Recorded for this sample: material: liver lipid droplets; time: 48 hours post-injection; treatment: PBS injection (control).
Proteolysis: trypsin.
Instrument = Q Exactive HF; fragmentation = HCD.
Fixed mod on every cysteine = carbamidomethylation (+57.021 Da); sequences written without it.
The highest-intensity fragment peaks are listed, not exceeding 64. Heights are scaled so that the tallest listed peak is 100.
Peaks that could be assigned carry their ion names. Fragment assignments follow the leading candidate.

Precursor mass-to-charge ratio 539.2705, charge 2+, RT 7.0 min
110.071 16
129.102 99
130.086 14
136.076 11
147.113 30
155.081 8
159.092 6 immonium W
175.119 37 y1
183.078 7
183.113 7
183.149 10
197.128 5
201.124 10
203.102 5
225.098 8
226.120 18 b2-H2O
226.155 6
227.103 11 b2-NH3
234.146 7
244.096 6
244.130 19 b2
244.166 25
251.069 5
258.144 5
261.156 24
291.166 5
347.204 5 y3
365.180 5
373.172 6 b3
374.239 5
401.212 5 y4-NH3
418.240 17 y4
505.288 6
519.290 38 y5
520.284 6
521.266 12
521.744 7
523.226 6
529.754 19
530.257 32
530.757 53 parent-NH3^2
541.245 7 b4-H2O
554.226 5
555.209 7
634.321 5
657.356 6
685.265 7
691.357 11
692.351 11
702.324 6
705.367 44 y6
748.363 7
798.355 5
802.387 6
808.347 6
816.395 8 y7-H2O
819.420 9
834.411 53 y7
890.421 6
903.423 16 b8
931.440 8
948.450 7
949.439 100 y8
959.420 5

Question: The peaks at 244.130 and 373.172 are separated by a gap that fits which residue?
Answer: A difference of 129.042 is observed; it matches glutamate (E), residue mass 129.043.

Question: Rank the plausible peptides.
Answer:
1) KDEWTAATR (confidence 0.99)